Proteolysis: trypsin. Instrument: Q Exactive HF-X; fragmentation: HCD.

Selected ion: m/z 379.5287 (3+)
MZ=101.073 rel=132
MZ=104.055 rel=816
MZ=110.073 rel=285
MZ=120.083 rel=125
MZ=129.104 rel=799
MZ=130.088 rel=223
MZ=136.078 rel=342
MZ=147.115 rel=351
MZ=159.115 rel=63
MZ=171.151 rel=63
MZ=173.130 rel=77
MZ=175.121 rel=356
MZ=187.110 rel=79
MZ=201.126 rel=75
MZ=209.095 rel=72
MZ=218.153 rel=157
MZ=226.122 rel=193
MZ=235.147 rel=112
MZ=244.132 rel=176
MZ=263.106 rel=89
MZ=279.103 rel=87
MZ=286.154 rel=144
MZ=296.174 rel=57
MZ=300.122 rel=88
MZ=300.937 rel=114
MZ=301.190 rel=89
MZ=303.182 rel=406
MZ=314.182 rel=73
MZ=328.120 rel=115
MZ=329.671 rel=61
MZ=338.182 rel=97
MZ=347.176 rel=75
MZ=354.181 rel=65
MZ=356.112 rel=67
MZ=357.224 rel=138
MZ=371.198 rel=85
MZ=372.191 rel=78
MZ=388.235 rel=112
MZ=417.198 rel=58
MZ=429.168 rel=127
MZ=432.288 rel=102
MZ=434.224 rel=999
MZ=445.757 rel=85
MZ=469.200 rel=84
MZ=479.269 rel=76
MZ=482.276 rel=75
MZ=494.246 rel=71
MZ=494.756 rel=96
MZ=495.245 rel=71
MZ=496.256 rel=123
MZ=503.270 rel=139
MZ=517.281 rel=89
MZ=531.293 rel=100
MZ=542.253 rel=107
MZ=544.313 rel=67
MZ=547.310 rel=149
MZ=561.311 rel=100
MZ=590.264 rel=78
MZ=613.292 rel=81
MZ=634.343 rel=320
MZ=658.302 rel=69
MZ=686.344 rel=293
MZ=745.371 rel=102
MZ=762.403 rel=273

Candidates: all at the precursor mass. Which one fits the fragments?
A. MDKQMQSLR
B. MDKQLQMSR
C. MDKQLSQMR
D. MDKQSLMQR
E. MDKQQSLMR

D, sequence MDKQSLMQR. The matched b and y ions number 4 for A, 4 for B, 5 for C, 8 for D and 4 for E.

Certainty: 99%
Ions assigned: 101.073 -> Q immonium, 104.055 -> M immonium, 175.121 -> y_1, 286.154 -> y_2-17, 303.182 -> y_2, 347.176 -> a_3, 372.191 -> DKQ internal, 417.198 -> y_3-17, 434.224 -> y_3, 445.757 -> y_7(2+), 494.756 -> y_8-17(2+), 503.270 -> y_8(2+), 547.310 -> y_4, 590.264 -> b_5, 634.343 -> y_5, 745.371 -> y_6-17, 762.403 -> y_6